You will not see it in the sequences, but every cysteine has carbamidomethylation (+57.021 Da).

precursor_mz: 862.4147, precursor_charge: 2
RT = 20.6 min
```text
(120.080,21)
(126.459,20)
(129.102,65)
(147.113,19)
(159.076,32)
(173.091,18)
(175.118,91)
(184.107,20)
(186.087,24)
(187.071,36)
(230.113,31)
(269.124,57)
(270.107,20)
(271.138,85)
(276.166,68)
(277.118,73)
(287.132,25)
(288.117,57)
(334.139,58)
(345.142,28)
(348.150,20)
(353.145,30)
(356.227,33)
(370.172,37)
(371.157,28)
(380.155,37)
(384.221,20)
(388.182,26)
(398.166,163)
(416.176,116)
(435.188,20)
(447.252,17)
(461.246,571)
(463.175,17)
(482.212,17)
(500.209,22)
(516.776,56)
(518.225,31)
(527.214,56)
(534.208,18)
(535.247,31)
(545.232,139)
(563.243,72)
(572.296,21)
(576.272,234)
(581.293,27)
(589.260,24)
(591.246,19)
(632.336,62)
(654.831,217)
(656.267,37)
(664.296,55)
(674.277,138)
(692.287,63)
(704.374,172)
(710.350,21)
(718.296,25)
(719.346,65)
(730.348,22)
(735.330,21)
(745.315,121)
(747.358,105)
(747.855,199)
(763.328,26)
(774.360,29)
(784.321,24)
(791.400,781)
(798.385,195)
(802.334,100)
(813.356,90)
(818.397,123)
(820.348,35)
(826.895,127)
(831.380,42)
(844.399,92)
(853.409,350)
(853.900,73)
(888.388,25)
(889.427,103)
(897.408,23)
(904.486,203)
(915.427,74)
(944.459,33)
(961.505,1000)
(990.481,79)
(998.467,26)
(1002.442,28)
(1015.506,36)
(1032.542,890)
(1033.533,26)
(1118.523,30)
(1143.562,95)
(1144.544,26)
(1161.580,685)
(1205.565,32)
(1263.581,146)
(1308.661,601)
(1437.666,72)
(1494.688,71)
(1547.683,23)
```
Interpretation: AGTGEFEAGISKDGQTR
Confidence: 99%
Lower-ranked matches: n/a
Chemical formula: C71H114N22O28 | Calculated mass: 1722.8173 Da | Precursor error: -1.4 ppm | Explained intensity: 83% | Backbone bonds with an ion: 15 of 16 | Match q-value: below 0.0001 | From protein: Elongation factor 1-alpha (TEF, Q09069) | Organism: Sordaria macrospora
What each peak is: y9 961.51 | y10 1032.54 | y7 791.40 | y11 1161.58 | y12 1308.66 | y4 461.25 | parent-H2O++ 853.41 | y5 576.27 | y12++ 654.83 | y8 904.49 | y14++ 747.86 | y15++ 798.39 | y6 704.37 | b5-H2O 398.17 | b13 1263.58 | b6-H2O 545.23 | b7-H2O 674.28 | y16++ 826.90 | b8-H2O 745.32 | b5 416.18 | b9-H2O 802.33 | y11-H2O 1143.56 | y1 175.12 | b10-H2O 915.43 | EF internal 277.12 | parent-NH3++ 853.90 | b6 563.24 | y2 276.17 | y13++ 719.35 | b7 692.29 | GEF internal 334.14 | TGE internal 288.12 | b4-H2O 269.12 | y10++ 516.78 | a7 664.30 | y10-NH3 1015.51 | GE internal 187.07 | b9 820.35 | GT internal 159.08 | b3 230.11 | a6 535.25 | y7-NH3 774.36 | GTGE internal 345.14 | b11-H2O 1002.44 | y11++ 581.29 | y11-NH3 1144.54 | a5 388.18 | b8 763.33 | b4 287.13 | GQ internal 186.09 | y11-H2O++ 572.30 | a8 735.33 | y13-H2O++ 710.35 | immonium F 120.08 | TGEF internal 435.19 | TGE-H2O internal 270.11

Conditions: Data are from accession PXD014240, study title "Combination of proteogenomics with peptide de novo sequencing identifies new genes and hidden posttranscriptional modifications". Sample species: Sordaria macrospora. Conditions of this sample: strain: R19027 (wild type); genotype: wild type; genome: PRJNA391581; material: mycelium; time: 7 days; medium: BMM liquid medium; method: trypsin digestion, pH 8. Protease used: trypsin.